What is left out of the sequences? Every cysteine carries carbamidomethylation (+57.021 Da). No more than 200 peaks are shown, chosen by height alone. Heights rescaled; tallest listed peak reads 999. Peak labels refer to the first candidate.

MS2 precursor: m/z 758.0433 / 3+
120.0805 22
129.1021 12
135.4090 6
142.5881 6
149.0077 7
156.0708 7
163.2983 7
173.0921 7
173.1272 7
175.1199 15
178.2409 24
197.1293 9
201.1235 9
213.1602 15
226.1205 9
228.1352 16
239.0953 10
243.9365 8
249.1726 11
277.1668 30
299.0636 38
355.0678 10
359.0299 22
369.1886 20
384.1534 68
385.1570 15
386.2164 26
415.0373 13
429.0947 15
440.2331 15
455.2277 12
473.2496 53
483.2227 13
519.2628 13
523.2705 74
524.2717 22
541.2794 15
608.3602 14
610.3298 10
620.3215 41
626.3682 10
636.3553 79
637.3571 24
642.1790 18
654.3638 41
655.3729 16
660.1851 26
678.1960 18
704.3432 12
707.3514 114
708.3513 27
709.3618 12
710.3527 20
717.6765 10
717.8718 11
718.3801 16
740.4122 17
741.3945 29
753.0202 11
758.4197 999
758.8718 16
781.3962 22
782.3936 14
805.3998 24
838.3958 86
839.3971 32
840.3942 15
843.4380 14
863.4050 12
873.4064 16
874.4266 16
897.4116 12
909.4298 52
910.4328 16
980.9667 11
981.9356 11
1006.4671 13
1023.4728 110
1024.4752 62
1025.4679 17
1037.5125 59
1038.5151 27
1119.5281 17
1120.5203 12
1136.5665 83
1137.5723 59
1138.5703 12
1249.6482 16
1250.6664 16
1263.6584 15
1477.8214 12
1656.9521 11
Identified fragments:
- Imm-F, 120.0805
- y1, 175.1199
- VI internal, 213.1602
- IN internal, 228.1352
- a2, 249.1726
- b2, 277.1668
- y3-NH3, 369.1886
- PGND internal, 384.1534
- PGND internal isotope, 385.1570
- y3, 386.2164
- b3, 440.2331
- y4, 473.2496
- PGNDV internal, 483.2227
- b9^2, 519.2628
- b4-H2O, 523.2705
- b4-H2O isotope, 524.2717
- b4, 541.2794
- y5, 620.3215
- a5, 626.3682
- b5-H2O, 636.3553
- b5-H2O isotope, 637.3571
- b5, 654.3638
- b5 isotope, 655.3729
- y6, 707.3514
- y6 isotope, 708.3513
- b13^2, 717.8718
- b13^2 isotope, 718.3801
- y7, 838.3958
- y7 isotope, 839.3971
- y7 2nd isotope, 840.3942
- y8, 909.4298
- y8 isotope, 910.4328
- y9, 1023.4728
- y9 isotope, 1024.4752
- b9, 1037.5125
- b9 isotope, 1038.5151
- y10-NH3, 1119.5281
- precursor^2, 1136.5665
Match: [+26.0157]-HLYTLPGNDVINAMSFSPNR
Certainty: 0.85
Lower-ranked matches: none of these 0.15
Modified residues: an acetaldehyde adduct on the N-terminus; Calculated mass: 2271.1106 Da; Mass error: -1.1 ppm; Intensity explained: 44%; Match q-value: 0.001; Species: Caenorhabditis elegans; Precursor neutral mass: 2271.108 Da; Residues whose order the peaks leave open: H1-L2, P6-D9, V10-I11, P18-N19

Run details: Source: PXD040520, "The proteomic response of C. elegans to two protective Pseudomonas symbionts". The sample material stems from Caenorhabditis elegans. Recorded for this sample: material: whole body; genotype: wild type; treatment: Escherichia coli OP50 (control); time: 12 h post L4 (young adult); medium: peptone-free medium plates. Cleavage enzyme: trypsin. Acquired on Orbitrap Fusion Lumos with HCD.